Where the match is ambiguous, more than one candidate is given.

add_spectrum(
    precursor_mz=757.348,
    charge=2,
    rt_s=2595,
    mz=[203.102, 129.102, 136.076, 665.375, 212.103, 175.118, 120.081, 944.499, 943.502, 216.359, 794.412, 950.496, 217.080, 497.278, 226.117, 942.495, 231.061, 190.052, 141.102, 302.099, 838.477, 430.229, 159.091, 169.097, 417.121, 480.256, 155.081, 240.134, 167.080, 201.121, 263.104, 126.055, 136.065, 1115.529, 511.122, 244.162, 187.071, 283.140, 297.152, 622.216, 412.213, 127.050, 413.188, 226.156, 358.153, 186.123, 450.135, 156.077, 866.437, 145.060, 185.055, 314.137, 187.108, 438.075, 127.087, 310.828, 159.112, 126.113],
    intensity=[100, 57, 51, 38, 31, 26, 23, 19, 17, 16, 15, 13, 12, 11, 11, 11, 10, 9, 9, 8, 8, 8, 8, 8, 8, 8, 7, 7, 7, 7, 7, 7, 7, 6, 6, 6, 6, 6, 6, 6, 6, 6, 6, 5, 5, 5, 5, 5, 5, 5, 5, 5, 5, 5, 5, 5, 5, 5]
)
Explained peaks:
ion	m/z
y1 +R	175.118
y5	497.278
y7 +PA	665.375
y8 +E	794.412
y10 +GV	950.496
b2 +DD	231.061
b3 +A	302.099
b4 +D	417.121
y5-NH3	480.256
internal PGA	226.117
immonium F	120.081
Proposed sequence: DDADFGVEPAPPGAR (confident, 99%)
Chemical formula: C65H96N18O24
Share of listed intensity explained: 24%
Backbone bonds with an ion: 8 of 14
Residues the ladder does not order: G6-V7, P9-A10, P11-A14

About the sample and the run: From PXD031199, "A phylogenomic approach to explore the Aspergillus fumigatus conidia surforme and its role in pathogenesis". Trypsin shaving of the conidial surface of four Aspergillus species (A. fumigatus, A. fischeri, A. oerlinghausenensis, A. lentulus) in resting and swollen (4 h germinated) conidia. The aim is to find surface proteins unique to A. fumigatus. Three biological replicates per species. Experimental condition: material: conidial surface peptides (trypsin shaving); medium: potato dextrose agar. Protease used: trypsin. The mass spectrometer was Q Exactive HF.